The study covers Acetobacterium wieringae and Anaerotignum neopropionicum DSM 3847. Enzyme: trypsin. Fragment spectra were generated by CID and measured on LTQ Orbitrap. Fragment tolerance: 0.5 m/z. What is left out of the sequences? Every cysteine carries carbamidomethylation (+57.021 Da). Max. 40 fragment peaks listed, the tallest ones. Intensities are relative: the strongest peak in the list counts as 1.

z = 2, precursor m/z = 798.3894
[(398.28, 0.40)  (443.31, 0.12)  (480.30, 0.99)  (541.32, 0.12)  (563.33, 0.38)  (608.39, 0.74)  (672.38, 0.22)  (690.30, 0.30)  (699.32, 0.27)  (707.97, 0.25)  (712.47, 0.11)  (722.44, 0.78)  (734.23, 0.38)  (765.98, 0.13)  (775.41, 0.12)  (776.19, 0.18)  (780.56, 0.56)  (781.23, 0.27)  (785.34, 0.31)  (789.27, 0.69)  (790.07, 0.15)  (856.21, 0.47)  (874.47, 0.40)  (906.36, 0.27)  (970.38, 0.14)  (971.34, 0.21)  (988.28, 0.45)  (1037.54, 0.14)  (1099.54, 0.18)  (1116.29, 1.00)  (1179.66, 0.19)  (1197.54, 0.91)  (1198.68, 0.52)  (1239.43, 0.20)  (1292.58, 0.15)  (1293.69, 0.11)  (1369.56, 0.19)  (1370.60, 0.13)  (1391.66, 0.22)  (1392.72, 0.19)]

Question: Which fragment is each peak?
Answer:
  480.30 y5
  541.32 b6-H2O
  608.39 y6
  672.38 b7-H2O
  690.30 b7
  707.97 b15++
  712.47 y14++
  722.44 y7
  775.41 y8-H2O or a8
  785.34 b8-H2O
  789.27 parent-H2O++
  874.47 b9
  906.36 y9
  970.38 b10-H2O
  971.34 b10-NH3
  988.28 b10
  1037.54 y10
  1099.54 b11-NH3
  1239.43 y12
  1292.58 y13-H2O
  1293.69 y13-H2O isotope

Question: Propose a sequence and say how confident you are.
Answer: TALASDMLANKPSGGY (secure)

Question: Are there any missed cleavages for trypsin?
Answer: No site was missed.